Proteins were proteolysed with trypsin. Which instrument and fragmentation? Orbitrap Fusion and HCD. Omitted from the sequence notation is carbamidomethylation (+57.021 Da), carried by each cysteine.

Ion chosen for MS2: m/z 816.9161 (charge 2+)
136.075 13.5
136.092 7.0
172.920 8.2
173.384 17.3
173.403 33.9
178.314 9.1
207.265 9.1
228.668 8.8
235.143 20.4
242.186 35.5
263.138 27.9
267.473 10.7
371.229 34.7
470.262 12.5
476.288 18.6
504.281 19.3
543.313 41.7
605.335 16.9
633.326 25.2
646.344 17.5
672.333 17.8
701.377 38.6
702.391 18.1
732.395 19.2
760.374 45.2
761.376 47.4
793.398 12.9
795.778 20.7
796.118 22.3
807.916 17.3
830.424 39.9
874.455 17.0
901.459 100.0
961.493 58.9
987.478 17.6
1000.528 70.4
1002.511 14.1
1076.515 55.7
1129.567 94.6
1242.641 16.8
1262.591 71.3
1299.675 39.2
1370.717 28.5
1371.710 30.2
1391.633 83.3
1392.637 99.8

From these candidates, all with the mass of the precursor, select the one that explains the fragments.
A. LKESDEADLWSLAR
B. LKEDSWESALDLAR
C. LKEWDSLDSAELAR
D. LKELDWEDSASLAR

C, sequence LKEWDSLDSAELAR. Matched ions (b and y): 5 for A, 6 for B, 12 for C and 5 for D.

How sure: 99%
Marked peaks:
m/z 646.344: y6+
m/z 761.376: y7+
m/z 874.455: y8+
m/z 961.493: y9+
m/z 1076.515: y10+
m/z 1262.591: y11+
m/z 1391.633: y12+
m/z 760.374: y13++
m/z 242.186: b2+
m/z 371.229: b3+
m/z 672.333: b5+
m/z 987.478: b8+
m/z 807.916: parent-H2O++
m/z 1392.637: y12+ 13C